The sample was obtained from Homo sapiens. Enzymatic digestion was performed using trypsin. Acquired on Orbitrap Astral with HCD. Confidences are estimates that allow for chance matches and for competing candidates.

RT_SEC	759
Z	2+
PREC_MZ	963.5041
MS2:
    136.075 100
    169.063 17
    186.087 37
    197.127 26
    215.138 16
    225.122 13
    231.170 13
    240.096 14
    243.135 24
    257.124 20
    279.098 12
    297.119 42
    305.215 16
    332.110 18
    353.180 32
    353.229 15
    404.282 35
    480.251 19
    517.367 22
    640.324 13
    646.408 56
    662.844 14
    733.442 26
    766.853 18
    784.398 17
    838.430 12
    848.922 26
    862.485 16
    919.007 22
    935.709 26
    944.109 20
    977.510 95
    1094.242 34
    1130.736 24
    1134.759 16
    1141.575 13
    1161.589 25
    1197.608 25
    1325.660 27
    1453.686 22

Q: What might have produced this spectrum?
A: [TMTpro]-VIESEDYGQQLEIV
Confidence: 99%

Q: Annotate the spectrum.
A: 231.170 -> y2 | 404.282 -> b1 | 517.367 -> b2 | 646.408 -> b3 | 733.442 -> b4 | 862.485 -> b5 | 977.510 -> b6 | 1197.608 -> b8 | 1325.660 -> b9 | 186.087 -> int(GQ) | 215.138 -> int(IE-CO) | 225.122 -> int(IE-H2O) | 243.135 -> int(IE) | 257.124 -> int(QQ) | 279.098 -> int(DY) | 332.110 -> int(SED) | 136.075 -> immonium Y | 305.215 -> intact tag